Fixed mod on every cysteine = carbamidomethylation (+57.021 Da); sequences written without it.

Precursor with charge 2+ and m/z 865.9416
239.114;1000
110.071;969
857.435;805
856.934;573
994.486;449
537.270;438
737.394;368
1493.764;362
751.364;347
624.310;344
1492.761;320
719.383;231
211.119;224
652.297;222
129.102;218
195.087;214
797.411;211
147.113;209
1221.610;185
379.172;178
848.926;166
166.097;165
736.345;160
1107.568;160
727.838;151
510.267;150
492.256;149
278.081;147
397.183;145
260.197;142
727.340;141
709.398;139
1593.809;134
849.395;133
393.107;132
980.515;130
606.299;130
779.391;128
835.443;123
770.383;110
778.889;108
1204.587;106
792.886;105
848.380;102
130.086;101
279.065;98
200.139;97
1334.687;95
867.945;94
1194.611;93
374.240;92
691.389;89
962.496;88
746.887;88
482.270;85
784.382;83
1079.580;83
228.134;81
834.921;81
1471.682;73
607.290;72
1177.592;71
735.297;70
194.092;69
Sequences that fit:
1. HTGTLNIKDVDM(diox)NIK, probable
Modified residues: dioxidation on M12
Theoretical neutral mass: 1729.8669 Da
Matched intensity: 87%
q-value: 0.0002
Residues the ladder does not order: G3-T4, K8-D9
Annotated peaks:
147.113	y1 +K
260.197	y2 +I
374.240	y3 +N
537.270	y4 +M(diox)
652.297	y5 +D
751.364	y6 +V
994.486	y8 +KD
1107.568	y9 +I
1221.610	y10 +N
1334.687	y11 +L
1492.761	y13 +GT
746.887	y13^2
1593.809	y14 +T
797.411	y14^2
239.114	b2 +HT
397.183	b4 +GT
510.267	b5 +L
624.310	b6 +N
737.394	b7 +I
980.515	b9 +KD
1079.580	b10 +V
1194.611	b11 +D
1471.682	b13 +M(diox)N
736.345	b13^2
792.886	b14^2 +I
129.102	y1-H2O
130.086	y1-NH3
848.380	y7-H2O
1204.587	y10-NH3
379.172	b4-H2O
492.256	b5-H2O
606.299	b6-H2O
719.383	b7-H2O
962.496	b9-H2O
1177.592	b11-NH3
727.340	b13-H2O^2
727.838	b13-NH3^2
211.119	a2
482.270	a5
709.398	a7
856.934	parent-H2O^2
857.435	parent-NH3^2
200.139	internal LN-CO
228.134	internal LN
278.081	internal M(diox)N
279.065	internal DM(diox)
393.107	internal DM(diox)N
110.071	imm. H
1493.764	y13 isotope

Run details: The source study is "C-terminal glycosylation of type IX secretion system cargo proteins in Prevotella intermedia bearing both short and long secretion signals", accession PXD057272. Organism of origin: Prevotella intermedia ATCC 25611 = DSM 20706. Experimental condition: strain: ATCC 25611; medium: brain-heart infusion and tryptic soy broth with hemin, vitamin K and cysteine; time: 24 h growth. Proteins were subjected to digestion with trypsin. Acquired on Orbitrap Fusion Lumos.